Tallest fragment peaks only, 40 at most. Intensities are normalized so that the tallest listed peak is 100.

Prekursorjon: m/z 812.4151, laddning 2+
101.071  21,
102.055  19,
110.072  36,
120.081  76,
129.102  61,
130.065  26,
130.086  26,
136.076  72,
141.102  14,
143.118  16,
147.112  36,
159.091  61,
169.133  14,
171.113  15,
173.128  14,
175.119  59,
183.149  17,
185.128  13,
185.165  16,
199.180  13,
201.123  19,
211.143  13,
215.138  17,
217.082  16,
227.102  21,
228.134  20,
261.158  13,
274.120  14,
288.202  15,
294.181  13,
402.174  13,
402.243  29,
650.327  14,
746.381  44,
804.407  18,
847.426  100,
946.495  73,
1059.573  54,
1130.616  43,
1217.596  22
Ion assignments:
175.119: y1
402.243: y4
746.381: y8
847.426: y9
946.495: y10
1059.573: y11
1130.616: y12
143.118: internal GI-CO
171.113: internal GI
173.128: internal VT-CO
185.128: internal AL
201.123: internal VT
217.082: internal TD
228.134: internal GIG
274.120: internal SW
402.174: internal GSWA
136.076: imm. Y
159.091: imm. W
Proposed sequence: YGSWALVTGATDGIGR
Confidence: 0.90
Competing matches: nothing close
Modifications: none
Chemical formula: C72H110N20O23
Monoisotopic mass: 1622.8053 Da
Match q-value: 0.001
From protein: Uncharacterized protein (AXG93_3426s1170, A0A176VC39)
Organism: Marchantia polymorpha
Order not fixed by the main ion series: Y1-W4, G9-D12, G13-G15

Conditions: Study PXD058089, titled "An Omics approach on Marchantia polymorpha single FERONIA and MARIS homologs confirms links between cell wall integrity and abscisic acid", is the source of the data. Biological source: Marchantia polymorpha. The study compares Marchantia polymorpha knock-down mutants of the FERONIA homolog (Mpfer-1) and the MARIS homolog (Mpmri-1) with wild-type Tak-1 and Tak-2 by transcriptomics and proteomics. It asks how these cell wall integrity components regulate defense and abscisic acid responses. Sample conditions: run type: fraction series; material: thallus with rhizoids; pooled conditions: Tak-1, Tak-2, Mpfer-1, Mpmri-1; extract: strong cation exchange fractionation; fraction: SCX fraction 8. Protein cleavage by trypsin. The measurements used Q Exactive Plus as the mass spectrometer and HCD for fragmentation.